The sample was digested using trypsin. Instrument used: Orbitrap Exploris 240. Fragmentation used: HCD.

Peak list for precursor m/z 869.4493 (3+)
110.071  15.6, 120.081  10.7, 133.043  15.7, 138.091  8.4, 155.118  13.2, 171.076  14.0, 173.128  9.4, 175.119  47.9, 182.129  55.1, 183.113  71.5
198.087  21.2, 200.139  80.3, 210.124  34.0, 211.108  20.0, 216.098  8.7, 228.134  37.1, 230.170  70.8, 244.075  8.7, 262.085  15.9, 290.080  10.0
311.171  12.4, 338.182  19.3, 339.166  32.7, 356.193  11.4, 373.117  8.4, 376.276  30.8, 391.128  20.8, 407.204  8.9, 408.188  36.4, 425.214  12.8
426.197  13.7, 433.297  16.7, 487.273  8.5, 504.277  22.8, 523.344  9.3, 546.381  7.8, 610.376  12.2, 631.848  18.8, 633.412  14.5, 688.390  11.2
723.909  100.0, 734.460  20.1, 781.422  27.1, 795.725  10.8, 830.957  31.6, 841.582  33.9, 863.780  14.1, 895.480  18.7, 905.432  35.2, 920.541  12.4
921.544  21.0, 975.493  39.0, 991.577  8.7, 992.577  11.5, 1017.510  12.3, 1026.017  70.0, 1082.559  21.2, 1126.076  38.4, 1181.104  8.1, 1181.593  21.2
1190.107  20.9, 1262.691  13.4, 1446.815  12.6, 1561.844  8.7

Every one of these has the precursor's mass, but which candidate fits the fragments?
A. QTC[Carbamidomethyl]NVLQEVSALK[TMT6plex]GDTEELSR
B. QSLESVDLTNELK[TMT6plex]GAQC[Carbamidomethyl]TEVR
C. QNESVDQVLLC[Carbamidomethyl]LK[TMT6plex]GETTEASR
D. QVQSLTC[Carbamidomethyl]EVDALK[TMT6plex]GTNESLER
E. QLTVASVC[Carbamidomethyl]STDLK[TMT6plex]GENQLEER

Candidate D, QVQSLTC[Carbamidomethyl]EVDALK[TMT6plex]GTNESLER.

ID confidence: almost certain
Fragment ions:
ion	m/z
y11^2+	723.909
a2	200.139
whole tag	230.170
y16^2+	1026.017
y1	175.119
y15^2+	975.493
y18^2+	1126.076
b2	228.134
y8	905.432
b2-H2O	210.124
b3-NH3	339.166
y13^2+	830.957
y12^2+	781.422
y4	504.277
y19-NH3^2+	1181.593
int(QS-H2O)	198.087
y17^2+	1082.559
y19^2+	1190.107
int(TC[Carbamidomethyl]E)	391.128
b2-NH3	211.108
b3-H2O	338.182
y9^2+	631.848
y14^2+	895.480
int(TC[Carbamidomethyl])	262.085
immonium C(cam)	133.043
p-NH3^3+	863.780
b4-NH3	426.197
y9	1262.691
b4-H2O	425.214
y11	1446.815
y16-NH3^2+	1017.510
b3	356.193
y10^2+	688.390
int(C[Carbamidomethyl]E)	290.080
int(QS)	216.098
int(TC[Carbamidomethyl]-H2O)	244.075
y12	1561.844
int(TC[Carbamidomethyl]E-H2O)	373.117
y19-H2O^2+	1181.104